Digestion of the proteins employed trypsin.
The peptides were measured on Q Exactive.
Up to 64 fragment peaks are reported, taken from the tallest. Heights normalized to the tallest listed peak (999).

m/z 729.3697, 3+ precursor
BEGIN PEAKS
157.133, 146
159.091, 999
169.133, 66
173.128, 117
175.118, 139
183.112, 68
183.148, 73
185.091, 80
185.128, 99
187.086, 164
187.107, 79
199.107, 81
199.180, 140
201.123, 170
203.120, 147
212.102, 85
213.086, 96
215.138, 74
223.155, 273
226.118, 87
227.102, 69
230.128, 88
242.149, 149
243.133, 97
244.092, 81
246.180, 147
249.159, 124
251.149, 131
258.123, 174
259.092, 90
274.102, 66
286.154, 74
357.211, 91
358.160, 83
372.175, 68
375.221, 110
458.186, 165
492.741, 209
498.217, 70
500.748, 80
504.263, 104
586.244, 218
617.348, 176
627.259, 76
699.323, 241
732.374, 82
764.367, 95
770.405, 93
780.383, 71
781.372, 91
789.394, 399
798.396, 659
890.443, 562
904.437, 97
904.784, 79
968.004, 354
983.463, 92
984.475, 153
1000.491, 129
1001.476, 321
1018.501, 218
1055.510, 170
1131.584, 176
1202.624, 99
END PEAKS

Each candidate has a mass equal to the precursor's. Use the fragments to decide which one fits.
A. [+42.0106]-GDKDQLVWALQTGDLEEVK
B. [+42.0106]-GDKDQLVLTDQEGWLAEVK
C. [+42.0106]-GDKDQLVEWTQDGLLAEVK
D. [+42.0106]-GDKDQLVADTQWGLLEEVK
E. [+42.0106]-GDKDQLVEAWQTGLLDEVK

A: [+42.0106]-GDKDQLVWALQTGDLEEVK.

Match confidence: 0.99
Peaks accounted for:
159.091,immonium W
798.396,b7+
890.443,y8+
789.394,y7+
1001.476,y9-NH3+
699.323,b6+
586.244,b5+
1018.501,y9+
492.741,b8++
1131.584,y10+
617.348,y5+
258.123,internal WA
1055.510,b9+
458.186,b4+
984.475,b8+
242.149,internal QL
246.180,y2+
157.133,internal AL-CO
1000.491,y9-H2O+
375.221,y3+
504.263,y4+
1202.624,y11+
185.128,internal AL
243.133,internal LE
770.405,a7+
781.372,b7-NH3+
357.211,y3-H2O+
259.092,internal EE
230.128,internal WA-CO
358.160,internal DLE
732.374,y6+
244.092,internal DQ
500.748,y9-H2O++
286.154,internal VW
215.138,internal LE-CO
780.383,b7-H2O+
372.175,internal LEE
274.102,internal TGD